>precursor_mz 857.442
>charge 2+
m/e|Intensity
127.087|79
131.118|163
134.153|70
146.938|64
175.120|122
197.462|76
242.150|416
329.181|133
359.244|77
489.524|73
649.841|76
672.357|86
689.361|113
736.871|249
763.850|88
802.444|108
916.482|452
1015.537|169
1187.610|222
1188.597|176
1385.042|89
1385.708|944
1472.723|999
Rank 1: IQSPTGDVNLSQDLAR [99%]
Theoretical neutral mass: 1712.8693 Da; Cleavages seen: 9 of 15; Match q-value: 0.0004
Ion assignments: y1 (175.12) | y3 (359.24) | y6 (689.36) | y7 (802.44) | y8 (916.48) | y9 (1015.54) | y11 (1187.61) | y13 (1385.71) | y14 (1472.72) | y14++ (736.87) | b2 (242.15) | b3 (329.18)

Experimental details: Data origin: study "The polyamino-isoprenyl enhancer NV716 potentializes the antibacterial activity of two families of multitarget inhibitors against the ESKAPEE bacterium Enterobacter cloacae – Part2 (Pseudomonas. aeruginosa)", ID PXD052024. The origin of the sample is Pseudomonas aeruginosa BWHPSA046. Enzyme: trypsin. Measured on Q Exactive Plus. The peak lists were processed by MaxQuant, which moves fragments of known charge to their 1+ m/z.